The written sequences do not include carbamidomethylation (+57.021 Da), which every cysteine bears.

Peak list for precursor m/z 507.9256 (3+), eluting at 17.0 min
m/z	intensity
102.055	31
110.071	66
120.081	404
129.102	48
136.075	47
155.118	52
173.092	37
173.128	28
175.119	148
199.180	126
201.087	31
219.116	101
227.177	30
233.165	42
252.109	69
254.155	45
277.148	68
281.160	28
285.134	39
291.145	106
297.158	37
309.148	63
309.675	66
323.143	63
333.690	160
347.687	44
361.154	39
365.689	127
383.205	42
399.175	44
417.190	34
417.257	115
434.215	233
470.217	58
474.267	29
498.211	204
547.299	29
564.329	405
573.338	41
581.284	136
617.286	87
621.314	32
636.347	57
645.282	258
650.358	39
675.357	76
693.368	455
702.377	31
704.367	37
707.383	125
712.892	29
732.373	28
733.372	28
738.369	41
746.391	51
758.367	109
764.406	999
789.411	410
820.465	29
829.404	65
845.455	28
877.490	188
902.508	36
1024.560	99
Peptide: M(ox)VNHFIAEFK(gg)R
ID confidence: confident, 99%
Mods: oxidation on M1 and a diglycine remnant of ubiquitin on K10 | Theoretical neutral mass: 1520.7558 Da | Mass error: -0.6 ppm | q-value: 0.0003 | Organism: Mus musculus
Assigned peaks:
102.055	31	immonium E
110.071	66	immonium H
120.081	404	immonium F
129.102	48	unknown
136.075	47	unknown
155.118	52	unknown
173.092	37	AE-CO internal
173.128	28	unknown
175.119	148	y1
199.180	126	unknown
201.087	31	AE internal
219.116	101	a2
227.177	30	unknown
233.165	42	unknown
252.109	69	NH internal
254.155	45	unknown
277.148	68	unknown
281.160	28	unknown
285.134	39	HF internal
291.145	106	unknown
297.158	37	b3-CH4SO
309.148	63	unknown
309.675	66	unknown
323.143	63	b5++
333.690	160	unknown
347.687	44	unknown
361.154	39	b3
365.689	127	unknown
383.205	42	unknown
399.175	44	NHF internal
417.190	34	unknown
417.257	115	y2
434.215	233	b4-CH4SO
470.217	58	a4
474.267	29	unknown
498.211	204	b4
547.299	29	y3-NH3
564.329	405	y3
573.338	41	unknown
581.284	136	b5-CH4SO
617.286	87	a5
621.314	32	unknown
636.347	57	unknown
645.282	258	b5
650.358	39	unknown
675.357	76	y4-H2O
693.368	455	y4
702.377	31	unknown
704.367	37	unknown
707.383	125	unknown
712.892	29	unknown
732.373	28	unknown
733.372	28	unknown
738.369	41	unknown
746.391	51	y5-H2O
758.367	109	b6
764.406	999	y5
789.411	410	unknown
820.465	29	unknown
829.404	65	b7
845.455	28	unknown
877.490	188	y6
902.508	36	unknown
1024.560	99	y7
Probable second peptide in the scan: LISEVIGER, charge 2, m/z 508.29; its peaks: 227.177 [b2]; 474.267 [y4]; 573.338 [y5]; 702.377 [y6]; 789.411 [y7]

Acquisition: The biological source of the sample is Mus musculus. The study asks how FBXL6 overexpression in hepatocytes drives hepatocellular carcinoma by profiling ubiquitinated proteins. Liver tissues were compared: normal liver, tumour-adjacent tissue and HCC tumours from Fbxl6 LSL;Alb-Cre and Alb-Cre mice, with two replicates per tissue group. Sample details: material: liver tissue; health: hepatocellular carcinoma. Peptides were produced with trypsin as the protease. How were the spectra acquired? On Orbitrap Fusion, using HCD.